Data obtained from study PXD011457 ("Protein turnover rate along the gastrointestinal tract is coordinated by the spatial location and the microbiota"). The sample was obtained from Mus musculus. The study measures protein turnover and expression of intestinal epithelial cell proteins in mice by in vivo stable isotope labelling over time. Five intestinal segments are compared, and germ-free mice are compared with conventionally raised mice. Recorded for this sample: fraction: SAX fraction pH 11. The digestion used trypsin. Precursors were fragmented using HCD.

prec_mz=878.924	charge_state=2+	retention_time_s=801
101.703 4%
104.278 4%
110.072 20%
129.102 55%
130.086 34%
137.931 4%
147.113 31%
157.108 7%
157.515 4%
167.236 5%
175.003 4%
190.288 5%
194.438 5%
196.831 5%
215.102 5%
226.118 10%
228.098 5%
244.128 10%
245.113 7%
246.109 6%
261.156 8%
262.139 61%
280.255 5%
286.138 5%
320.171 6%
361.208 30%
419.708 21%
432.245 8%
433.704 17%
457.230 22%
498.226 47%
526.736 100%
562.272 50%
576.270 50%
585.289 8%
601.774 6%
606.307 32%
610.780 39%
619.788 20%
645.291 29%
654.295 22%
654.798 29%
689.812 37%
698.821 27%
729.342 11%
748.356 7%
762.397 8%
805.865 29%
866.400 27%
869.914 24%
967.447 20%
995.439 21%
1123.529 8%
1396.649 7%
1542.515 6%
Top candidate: RYHQSGHEGVSSAVDK
Certainty: 0.99
Formula: C73H113N25O26
Matched intensity: 80%
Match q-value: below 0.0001
Protein: CD151 antigen (Cd151, O35566)
Peak assignments: immonium H 110.07, y1-H2O 129.10, y1-NH3 130.09, y1 147.11, VD internal 215.10, SSA-H2O internal 228.10, y2-H2O 244.13, y2-NH3 245.11, SSA internal 246.11, y2 262.14, EGV internal 286.14, b2 320.17, y3 361.21, y4 432.25, b3 457.23, b8^2+ 498.23, b9^2+ 526.74, b10^2+ 576.27, b4 585.29, y6 606.31, b11-H2O^2+ 610.78, b11^2+ 619.79, b12-H2O^2+ 654.30, b12-H2O^2+ 13C 654.80, b13-H2O^2+ 689.81, b13^2+ 698.82, b6 729.34, b14^2+ 748.36, y8 762.40, b15^2+ 805.87, b7 866.40, p-H2O^2+ 869.91, a8 967.45, b8 995.44